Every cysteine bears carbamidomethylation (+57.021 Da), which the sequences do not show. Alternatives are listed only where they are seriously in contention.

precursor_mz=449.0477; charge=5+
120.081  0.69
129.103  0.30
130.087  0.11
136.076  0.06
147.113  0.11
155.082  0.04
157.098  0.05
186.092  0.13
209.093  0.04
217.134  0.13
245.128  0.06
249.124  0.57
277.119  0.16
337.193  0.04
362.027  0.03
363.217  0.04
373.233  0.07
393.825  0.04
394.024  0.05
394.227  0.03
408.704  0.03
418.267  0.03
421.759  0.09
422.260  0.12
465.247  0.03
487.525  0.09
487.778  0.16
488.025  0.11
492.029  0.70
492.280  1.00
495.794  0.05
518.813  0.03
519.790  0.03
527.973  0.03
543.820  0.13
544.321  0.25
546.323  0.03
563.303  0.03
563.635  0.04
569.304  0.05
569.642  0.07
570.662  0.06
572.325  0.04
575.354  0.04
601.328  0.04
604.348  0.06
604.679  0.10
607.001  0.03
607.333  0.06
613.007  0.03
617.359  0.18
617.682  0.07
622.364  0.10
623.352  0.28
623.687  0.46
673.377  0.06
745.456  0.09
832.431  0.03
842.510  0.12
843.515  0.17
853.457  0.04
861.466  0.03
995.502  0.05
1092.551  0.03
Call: FEPGTQRFELYKKAQASLK
Certainty: high, 99%
Modified residues: none; Chemical formula: C103H161N27O29; Monoisotopic mass: 2240.1954 Da; Mass error: +3.0 ppm; Explained intensity: 45%; Source protein: MOB kinase activator 3C (MOB3C, Q70IA8); Protein positions: 21-39; Neutral mass: 2240.202 Da; Order not fixed by the main ion series: F1-E2, F8-E9, Y11-K12, A16-L18
Ion assignments:
| m/z | ion |
|---|---|
| 147.113 | y1 +K |
| 418.267 | y4 +ASL |
| 546.323 | y5 +Q |
| 617.359 | y6 +A |
| 745.456 | y7 +K |
| 373.233 | y7^2+ |
| 518.813 | y9^2+ +YK |
| 575.354 | y10^2+ +L |
| 527.973 | y13^3+ +RFE |
| 570.662 | y14^3+ +Q |
| 604.348 | y15^3+ +T |
| 623.352 | y16^3+ +G |
| 393.825 | y17^5+ +P |
| 277.119 | b2 +FE |
| 408.704 | b7^2+ |
| 129.103 | y1-H2O |
| 130.087 | y1-NH3 |
| 249.124 | a2 |
| 120.081 | imm. F |
| 136.076 | imm. Y |
| 394.024 | y17^5+ M+1 |
| 394.227 | y17^5+ M+2 |
| 604.679 | y15^3+ M+1 |
| 623.687 | y16^3+ M+1 |

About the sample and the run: The sample was prepared from Homo sapiens. Protease: trypsin. The method of fragmentation was HCD.